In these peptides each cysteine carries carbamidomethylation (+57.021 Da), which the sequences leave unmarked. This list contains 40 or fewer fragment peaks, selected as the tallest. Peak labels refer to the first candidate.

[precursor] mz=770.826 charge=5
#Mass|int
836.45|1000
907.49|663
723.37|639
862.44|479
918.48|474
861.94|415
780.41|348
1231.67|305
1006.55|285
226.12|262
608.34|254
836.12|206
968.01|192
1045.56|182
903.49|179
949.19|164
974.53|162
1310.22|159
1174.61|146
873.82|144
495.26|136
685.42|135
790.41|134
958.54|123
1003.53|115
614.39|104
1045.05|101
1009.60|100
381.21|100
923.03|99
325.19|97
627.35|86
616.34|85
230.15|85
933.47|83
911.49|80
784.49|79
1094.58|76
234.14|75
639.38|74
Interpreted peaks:
y2	234.14
y3	381.21
y4	495.26
y5	608.34
y6	723.37
y7	836.45
y8	907.49
y9	1006.55
y11	1231.67
y11²⁺	616.34
y17²⁺	923.03
y18²⁺	958.54
b6	627.35
b7	790.41
b8	903.49
b9	974.53
b10	1045.56
b11	1174.61
b14²⁺	780.41
b15²⁺	861.94
b16²⁺	918.48
b17²⁺	968.01
b18²⁺	1003.53
b23³⁺	836.12
b24²⁺	1310.22
b24³⁺	873.82
b19-H2O²⁺	1045.05
b20-H2O²⁺	1094.58
internal-PQ	226.12
internal-TK	230.15
internal-PQV	325.19
b15²⁺ isotope	862.44
Possible peptides:
1) GQEAKLYLAAEKQEYIVATVTKAIPQVALDLNFSK - near certain, 99%
Molecular formula: C176H285N43O53
Calculated monoisotopic mass: 3849.0928 Da
Backbone bonds with an ion: 21 of 34
Protein: 39 kDa FK506-binding nuclear protein (Fkbp39, P54397)
Taxon: Drosophila melanogaster
Neutral mass: 3849.094 Da
Order not shown by the fragments: G1-L6, K12-E14, T19-A23, P25-Q26, S34-K35

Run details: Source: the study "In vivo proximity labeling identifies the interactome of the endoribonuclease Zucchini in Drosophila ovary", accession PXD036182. Organism: Drosophila melanogaster. Conditions of this sample: material: ovary; genotype: transgenic Zucchini-TurboID; treatment: bait: Zucchini-TurboID; extract: streptavidin-enriched biotinylated peptides. Proteins were digested with trypsin. The instrument was Orbitrap Eclipse, and the fragmentation method was HCD.